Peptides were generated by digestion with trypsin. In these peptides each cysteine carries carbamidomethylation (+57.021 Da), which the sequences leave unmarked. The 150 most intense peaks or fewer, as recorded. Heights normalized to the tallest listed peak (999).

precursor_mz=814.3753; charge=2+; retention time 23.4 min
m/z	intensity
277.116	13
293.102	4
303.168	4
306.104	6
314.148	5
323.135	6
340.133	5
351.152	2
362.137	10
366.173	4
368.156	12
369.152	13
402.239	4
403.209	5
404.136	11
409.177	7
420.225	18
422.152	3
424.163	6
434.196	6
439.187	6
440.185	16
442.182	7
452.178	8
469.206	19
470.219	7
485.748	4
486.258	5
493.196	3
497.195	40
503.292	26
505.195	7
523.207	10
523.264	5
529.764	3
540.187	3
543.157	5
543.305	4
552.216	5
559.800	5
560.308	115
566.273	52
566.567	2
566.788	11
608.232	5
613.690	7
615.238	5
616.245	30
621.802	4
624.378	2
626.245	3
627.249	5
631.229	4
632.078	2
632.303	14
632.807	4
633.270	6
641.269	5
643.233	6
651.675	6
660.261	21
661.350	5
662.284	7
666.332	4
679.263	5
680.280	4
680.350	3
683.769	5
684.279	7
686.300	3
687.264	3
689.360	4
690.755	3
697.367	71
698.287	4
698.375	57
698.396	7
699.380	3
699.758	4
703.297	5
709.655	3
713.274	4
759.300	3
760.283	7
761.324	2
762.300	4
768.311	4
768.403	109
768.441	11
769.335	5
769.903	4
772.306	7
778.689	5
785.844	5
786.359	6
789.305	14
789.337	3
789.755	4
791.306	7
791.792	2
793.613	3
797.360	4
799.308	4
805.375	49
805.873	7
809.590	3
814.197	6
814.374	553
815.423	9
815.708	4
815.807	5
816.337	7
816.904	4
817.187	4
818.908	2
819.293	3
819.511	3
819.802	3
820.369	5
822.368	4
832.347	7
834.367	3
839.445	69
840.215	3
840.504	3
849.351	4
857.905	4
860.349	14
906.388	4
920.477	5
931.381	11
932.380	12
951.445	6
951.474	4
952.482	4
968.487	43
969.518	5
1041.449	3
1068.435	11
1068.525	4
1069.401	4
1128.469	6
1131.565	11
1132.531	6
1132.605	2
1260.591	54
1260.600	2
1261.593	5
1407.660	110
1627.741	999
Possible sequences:
1) GYFEYEAAHGTVQR (secure)
Modifications: none; Calculated monoisotopic mass: 1626.7427 Da; Explained intensity: 81%; Bond coverage: 10 of 13; Precursor neutral mass: 1626.736 Da; Residues the ladder does not order: G1-Y2, V12-R14
Peak identities:
internal FE 277.116
b(3) 368.156
y(3) 402.239
y(8)++ 420.225
internal EYE 422.152
a(4) 469.206
y(4)-NH3 486.258
b(4) 497.195
y(4) 503.292
y(5) 560.308
y(10)++ 566.273
y(11)-H2O++ 621.802
b(5) 660.261
y(6)-NH3 680.350
y(6) 697.367
y(6) 13C 698.375
y(6) 13C2 699.380
y(7) 768.403
b(6) 789.305
parent-H2O++ 805.375
parent-H2O++ 13C 805.873
parent++ 814.374
a(7) 832.347
y(8) 839.445
b(7) 860.349
b(8) 931.381
b(8) 13C 932.380
y(9)-NH3 951.445
y(9) 968.487
b(9) 1068.435
y(10) 1131.565
y(11) 1260.591
y(11) 13C 1261.593
y(12) 1407.660
parent 1627.741